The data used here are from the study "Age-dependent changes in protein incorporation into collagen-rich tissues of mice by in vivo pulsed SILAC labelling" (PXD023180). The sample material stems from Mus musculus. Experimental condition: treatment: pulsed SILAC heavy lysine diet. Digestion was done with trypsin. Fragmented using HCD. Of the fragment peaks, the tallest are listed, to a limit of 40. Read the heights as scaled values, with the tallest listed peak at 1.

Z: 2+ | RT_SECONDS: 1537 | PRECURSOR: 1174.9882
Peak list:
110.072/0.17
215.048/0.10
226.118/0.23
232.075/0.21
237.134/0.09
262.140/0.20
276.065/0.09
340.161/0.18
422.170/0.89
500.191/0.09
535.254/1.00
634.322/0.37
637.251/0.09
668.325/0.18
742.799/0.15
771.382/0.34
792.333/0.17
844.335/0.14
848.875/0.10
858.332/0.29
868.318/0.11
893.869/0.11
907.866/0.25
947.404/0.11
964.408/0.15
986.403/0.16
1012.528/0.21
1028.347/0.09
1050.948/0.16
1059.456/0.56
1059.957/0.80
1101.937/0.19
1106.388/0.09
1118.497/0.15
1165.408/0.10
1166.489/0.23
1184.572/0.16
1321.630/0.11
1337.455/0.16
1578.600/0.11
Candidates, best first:
#1 AC[+57.0215]PQNC[+57.0215]HC[+57.0215]HGDLQHVIC[+57.0215]DK 99%
Mods: carbamidomethylation on C2, carbamidomethylation on C6, carbamidomethylation on C8 and carbamidomethylation on C17 | Calculated mass: 2347.9667 Da | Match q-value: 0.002
Interpreted peaks: imm. H = 110.072; internal PQ = 226.118; b2 = 232.075; internal HV = 237.134; y2 = 262.140; internal C[+57.0215]D = 276.065; internal PQN = 340.161; y3 = 422.170; internal C[+57.0215]PQN = 500.191; y4 = 535.254; y5 = 634.322; internal PQNC[+57.0215]H = 637.251; y6 = 771.382; b14++ = 858.332; b7 = 868.318; b15++ = 907.866; b16++ = 964.408; y8 = 1012.528; b8 = 1028.347; y17-NH3++ = 1050.948; y17++ = 1059.456; y17++ 13C = 1059.957; b18++ = 1101.937; b9 = 1165.408; y10 = 1184.572; y11 = 1321.630; b11 = 1337.455; b13 = 1578.600